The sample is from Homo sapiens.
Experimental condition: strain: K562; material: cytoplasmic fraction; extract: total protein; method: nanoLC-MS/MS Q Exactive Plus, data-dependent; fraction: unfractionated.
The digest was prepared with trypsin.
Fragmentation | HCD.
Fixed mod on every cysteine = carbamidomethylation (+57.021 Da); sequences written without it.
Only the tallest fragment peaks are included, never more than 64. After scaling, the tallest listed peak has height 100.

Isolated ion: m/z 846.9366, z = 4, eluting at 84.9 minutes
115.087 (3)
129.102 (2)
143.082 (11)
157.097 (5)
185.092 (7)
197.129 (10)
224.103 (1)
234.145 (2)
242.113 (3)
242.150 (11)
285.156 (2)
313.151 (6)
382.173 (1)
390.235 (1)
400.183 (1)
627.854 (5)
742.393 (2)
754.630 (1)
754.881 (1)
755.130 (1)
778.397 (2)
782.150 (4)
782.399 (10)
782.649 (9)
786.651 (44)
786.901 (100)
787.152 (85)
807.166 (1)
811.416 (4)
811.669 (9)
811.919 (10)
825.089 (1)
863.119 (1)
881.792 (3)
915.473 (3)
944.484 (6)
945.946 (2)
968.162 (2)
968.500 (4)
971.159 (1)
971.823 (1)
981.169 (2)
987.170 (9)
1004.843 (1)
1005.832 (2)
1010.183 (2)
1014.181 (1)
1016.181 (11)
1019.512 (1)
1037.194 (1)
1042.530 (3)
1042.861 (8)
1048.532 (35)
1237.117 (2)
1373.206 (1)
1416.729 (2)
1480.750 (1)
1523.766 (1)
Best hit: AAVPSGASTGIYEALELRDNDKTRYMGKGVSK
Match probability: 0.90
Molecular formula: C145H238N42O49S
Calculated monoisotopic mass: 3383.7144 Da
Precursor mass error: +0.9 ppm
Explained intensity: 81%
Source protein: Alpha-enolase (ENO1, P06733)
Organism: Homo sapiens
Observed mass: 3383.717 Da
Fragment matches: 115.087 (a2) | 129.102 (y1-18) | 143.082 (b2) | 224.103 (internal PSG-18) | 234.145 (y2) | 242.113 (internal PSG) | 242.150 (b3) | 313.151 (internal PSGA) | 390.235 (y4) | 400.183 (internal PSGAS) | 627.854 (y11^2) | 742.393 (y13^2) | 786.651 (y29^4) | 786.901 (y29^4 iso1) | 787.152 (y29^4 iso2) | 811.416 (y30^4) | 811.669 (y30^4 iso1) | 811.919 (y30^4 iso2) | 825.089 (y21^3) | 881.792 (y23^3) | 915.473 (y24^3) | 944.484 (y25^3) | 968.162 (y26^3) | 968.500 (y26^3 iso1) | 987.170 (y27^3) | 1016.181 (y28^3) | 1048.532 (y29^3) | 1523.766 (y28^2)